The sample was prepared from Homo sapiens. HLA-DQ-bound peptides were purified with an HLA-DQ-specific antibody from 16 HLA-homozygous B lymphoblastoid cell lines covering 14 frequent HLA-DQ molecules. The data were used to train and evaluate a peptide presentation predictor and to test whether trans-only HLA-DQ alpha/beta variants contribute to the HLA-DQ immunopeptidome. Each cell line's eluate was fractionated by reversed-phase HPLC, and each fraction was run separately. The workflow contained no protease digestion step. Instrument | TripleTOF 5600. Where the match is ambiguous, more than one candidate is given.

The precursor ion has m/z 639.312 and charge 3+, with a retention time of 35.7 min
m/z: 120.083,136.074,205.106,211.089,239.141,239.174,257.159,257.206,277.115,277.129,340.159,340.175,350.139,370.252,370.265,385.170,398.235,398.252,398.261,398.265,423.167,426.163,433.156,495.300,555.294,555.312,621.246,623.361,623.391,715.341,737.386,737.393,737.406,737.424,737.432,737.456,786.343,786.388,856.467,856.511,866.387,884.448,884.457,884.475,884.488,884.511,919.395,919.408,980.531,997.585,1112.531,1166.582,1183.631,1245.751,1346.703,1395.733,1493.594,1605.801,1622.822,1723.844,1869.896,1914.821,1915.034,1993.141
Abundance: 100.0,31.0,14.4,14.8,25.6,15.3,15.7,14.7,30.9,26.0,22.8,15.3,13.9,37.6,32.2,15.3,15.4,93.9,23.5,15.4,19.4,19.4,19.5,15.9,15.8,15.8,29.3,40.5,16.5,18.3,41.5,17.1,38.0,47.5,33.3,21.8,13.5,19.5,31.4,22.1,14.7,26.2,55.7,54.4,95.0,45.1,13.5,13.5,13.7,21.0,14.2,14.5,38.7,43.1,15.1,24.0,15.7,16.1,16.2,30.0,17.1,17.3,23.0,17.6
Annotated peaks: 423.17 = y4, 919.40 = y8, 398.25 = b3 +RQI, 495.30 = b4 +P, 623.36 = b5 +Q, 737.41 = b6 +N, 884.48 = b7 +F, 997.59 = b8 +I, 1183.63 = b10 +AD, 1346.70 = b11 +Y, 1622.82 = b13 +FE, 1723.84 = b14 +T, 239.14 = b4-H2O++, 980.53 = b8-NH3, 1166.58 = b10-NH3, 1605.80 = b13-NH3, 370.25 = a3, 340.16 = int(PQN), 350.14 = int(ADY), 426.16 = int(DYF), 120.08 = imm(F), 136.07 = imm(Y)
Candidate: RQIPQNFIADYFETSS
Estimated probability: 0.99
Modified residues: none
Elemental formula: C86H126N22O28
Monoisotopic mass: 1914.9112 Da
Matched intensity: 40%
Observed mass: 1914.914 Da
Residues the ladder does not order: R1-I3, A9-D10